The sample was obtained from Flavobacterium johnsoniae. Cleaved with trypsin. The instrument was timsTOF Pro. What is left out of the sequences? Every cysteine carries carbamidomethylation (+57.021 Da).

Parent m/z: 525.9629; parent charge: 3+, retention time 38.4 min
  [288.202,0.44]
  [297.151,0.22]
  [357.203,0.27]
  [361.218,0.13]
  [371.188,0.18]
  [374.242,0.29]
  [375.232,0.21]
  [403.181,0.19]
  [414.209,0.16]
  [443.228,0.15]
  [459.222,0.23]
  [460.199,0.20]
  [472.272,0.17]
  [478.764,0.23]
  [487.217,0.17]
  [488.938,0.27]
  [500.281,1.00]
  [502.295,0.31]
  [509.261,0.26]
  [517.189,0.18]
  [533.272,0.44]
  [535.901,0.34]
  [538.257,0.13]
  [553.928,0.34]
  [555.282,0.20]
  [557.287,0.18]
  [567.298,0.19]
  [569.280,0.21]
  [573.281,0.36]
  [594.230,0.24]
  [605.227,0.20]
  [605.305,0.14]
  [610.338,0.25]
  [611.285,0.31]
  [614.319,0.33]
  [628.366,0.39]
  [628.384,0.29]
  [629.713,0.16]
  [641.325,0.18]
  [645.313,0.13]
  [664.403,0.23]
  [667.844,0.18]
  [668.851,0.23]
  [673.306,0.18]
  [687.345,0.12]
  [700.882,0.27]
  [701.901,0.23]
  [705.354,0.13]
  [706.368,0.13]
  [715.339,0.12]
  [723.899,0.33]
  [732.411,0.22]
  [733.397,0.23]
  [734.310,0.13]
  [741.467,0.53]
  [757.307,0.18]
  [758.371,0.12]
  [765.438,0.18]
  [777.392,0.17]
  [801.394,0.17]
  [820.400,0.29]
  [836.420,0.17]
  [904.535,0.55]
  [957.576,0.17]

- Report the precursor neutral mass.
  It is 1574.867 Da, since (m/z − 1.00728) × 3 gives that value.

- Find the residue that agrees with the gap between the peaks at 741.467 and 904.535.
  The peaks are 163.068 apart, matching tyrosine (Y) with residue mass 163.063.

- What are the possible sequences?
  1. IKDTDVYIKPDIR 99%

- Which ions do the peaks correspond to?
  m/z 288.202: y2
m/z 460.199: int(KDTD)
m/z 500.281: y4
m/z 502.295: y8++
m/z 555.282: b5-H2O
m/z 573.281: b5
m/z 610.338: y10++
m/z 628.384: y5
m/z 667.844: y11++
m/z 741.467: y6
m/z 904.535: y7

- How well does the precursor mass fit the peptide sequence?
  The calculated m/z equals 525.9629; accordingly, the error equals 0.0 ppm.

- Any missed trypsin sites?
  No cut occurred after K2, so the count is 1.